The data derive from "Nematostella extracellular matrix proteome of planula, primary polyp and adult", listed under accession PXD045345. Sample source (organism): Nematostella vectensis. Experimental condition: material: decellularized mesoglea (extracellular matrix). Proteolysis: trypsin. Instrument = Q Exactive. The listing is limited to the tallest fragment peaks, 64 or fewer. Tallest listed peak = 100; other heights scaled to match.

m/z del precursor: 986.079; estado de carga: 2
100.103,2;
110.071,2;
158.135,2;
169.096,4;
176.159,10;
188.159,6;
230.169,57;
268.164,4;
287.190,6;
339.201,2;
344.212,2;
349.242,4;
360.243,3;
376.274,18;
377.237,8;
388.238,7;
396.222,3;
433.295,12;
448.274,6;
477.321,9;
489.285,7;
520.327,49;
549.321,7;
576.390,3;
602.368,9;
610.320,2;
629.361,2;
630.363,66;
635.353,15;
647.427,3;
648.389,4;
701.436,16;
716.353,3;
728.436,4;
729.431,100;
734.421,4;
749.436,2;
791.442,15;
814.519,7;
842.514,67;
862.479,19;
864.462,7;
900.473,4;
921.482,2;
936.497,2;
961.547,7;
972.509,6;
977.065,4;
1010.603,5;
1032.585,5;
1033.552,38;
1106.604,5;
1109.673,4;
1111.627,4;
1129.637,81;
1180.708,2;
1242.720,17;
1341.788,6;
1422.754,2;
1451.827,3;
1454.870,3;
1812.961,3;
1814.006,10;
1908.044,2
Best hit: [TMT6plex]-GTELVIPAVAGVDSGK[TMT6plex]
Confidence in the match: very strong, 99%
Modifications: a TMT 6/10/11-plex tag on the N-terminus and a TMT 6/10/11-plex tag on K16
Monoisotopic mass: 1970.1454 Da
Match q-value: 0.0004
Order not shown by the fragments: none
Peak identities: [(376.274, "y1"), (433.295, "y2"), (520.327, "y3"), (635.353, "y4"), (734.421, "y5"), (791.442, "y6"), (862.479, "y7"), (961.547, "y8"), (1032.585, "y9"), (1129.637, "y10"), (1242.720, "y11"), (1341.788, "y12"), (1454.870, "y13"), (287.190, "b1"), (388.238, "b2"), (630.363, "b4"), (729.431, "b5"), (842.514, "b6"), (1010.603, "b8"), (1109.673, "b9"), (1180.708, "b10"), (1451.827, "b13"), (1111.627, "y10-H2O"), (360.243, "a2"), (489.285, "a3"), (602.368, "a4"), (701.436, "a5"), (814.519, "a6"), (977.065, "parent-H2O 2+"), (169.096, "internal PA"), (268.164, "internal PAV"), (339.201, "internal PAVA"), (396.222, "internal PAVAG"), (230.169, "intact tag")]